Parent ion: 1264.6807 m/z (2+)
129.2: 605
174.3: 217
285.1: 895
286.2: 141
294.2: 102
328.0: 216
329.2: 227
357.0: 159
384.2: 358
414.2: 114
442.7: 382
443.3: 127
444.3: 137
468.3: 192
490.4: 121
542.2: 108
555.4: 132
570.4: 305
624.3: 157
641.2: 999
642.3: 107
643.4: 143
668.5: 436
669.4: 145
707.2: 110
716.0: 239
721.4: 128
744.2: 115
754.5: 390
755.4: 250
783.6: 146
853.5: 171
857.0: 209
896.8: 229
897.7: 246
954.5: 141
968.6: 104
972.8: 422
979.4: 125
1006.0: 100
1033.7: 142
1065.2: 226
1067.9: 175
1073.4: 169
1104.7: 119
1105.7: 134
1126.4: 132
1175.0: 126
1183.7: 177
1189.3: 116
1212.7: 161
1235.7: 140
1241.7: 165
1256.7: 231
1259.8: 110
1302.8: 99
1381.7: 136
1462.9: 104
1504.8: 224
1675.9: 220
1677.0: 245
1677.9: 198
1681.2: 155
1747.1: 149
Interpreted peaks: y3 +GPR 329.2, y5 +II 555.4, y6 +L 668.5, y7 +D 783.6, y8 +I 896.8, y9 +H 1033.7, y10 +A 1104.7, y16 1675.9, y21 2+ 1073.4, b2 +[+57.0215]-VQ 285.1, b3 +V 384.2, b5 +GE 570.4, b6 +A 641.2, b7 +L 754.5, b8 +V 853.5, b6-NH3 624.3, a1 129.2, a5 542.2, b6 iso1 642.3, y6 iso1 669.4, y16 iso1 1677.0
Candidate: [+57.0215]-VQVGEALVGDGNEVAHIDLIIGPR, probability 0.75

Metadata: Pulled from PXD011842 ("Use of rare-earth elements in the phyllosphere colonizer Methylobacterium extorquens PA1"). organism=Methylorubrum extorquens PA1. Recorded for this sample: strain: PA1; material: bacterial cells. Protein digestion was performed with trypsin. Measured on Orbitrap Fusion (HCD). Fragment m/z values are accurate only to about 0.5.